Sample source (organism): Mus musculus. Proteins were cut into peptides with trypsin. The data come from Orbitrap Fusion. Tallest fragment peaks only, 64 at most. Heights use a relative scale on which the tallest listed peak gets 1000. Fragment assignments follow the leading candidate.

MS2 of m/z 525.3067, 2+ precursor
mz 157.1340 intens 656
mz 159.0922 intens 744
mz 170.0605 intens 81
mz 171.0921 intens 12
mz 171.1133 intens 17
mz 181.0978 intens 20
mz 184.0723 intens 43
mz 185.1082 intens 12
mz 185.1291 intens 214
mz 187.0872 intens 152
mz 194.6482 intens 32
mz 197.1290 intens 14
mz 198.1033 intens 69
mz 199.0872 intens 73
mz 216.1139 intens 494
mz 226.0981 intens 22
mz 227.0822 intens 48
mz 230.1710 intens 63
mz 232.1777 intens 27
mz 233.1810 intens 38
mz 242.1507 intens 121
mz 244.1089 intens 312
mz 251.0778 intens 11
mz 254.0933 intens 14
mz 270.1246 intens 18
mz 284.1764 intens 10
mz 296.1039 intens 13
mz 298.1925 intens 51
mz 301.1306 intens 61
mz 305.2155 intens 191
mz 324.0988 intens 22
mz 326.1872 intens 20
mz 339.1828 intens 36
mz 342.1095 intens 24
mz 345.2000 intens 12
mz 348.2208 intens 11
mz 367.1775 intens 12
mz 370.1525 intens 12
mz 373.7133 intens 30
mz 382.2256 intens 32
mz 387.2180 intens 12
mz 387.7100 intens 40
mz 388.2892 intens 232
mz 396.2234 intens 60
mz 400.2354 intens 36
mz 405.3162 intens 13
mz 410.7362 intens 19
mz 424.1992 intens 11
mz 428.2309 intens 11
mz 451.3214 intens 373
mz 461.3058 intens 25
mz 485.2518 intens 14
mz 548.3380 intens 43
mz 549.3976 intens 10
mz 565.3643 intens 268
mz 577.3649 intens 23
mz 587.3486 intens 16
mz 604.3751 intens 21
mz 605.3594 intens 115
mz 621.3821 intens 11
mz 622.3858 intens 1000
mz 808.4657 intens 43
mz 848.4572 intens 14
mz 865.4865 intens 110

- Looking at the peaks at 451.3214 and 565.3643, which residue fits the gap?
  The two peaks differ by 114.0429; this matches asparagine (N), residue mass 114.0429.

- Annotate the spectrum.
  451.3214 y1 +K[TMTpro] | 565.3643 y2 +N | 622.3858 y3 +G | 808.4657 y4 +W | 865.4865 y5 +G | 185.1291 b2 +AI | 242.1507 b3 +G | 428.2309 b4 +W | 485.2518 b5 +G | 548.3380 y2-NH3 | 604.3751 y3-H2O | 605.3594 y3-NH3 | 396.2234 y4-NH3(2+) | 848.4572 y5-NH3 | 157.1340 a2 | 400.2354 a4 | 171.1133 internal-IG | 216.1139 internal-GW-CO | 244.1089 internal-GW | 301.1306 internal-GWG | 159.0922 Imm-W | 305.2155 whole tag

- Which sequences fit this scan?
  1. AIGWGNK[TMTpro] (confidence 95%)

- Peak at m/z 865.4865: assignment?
  m/z 865.4865 represents y5, namely the last 5 residues (GWGNK), charge 1+.

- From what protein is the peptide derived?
  Metaxin-2 (Mtx2, O88441), residues 171 to 177.

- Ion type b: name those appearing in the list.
  b2, b3, b4 and b5.

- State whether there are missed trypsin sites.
  None were missed.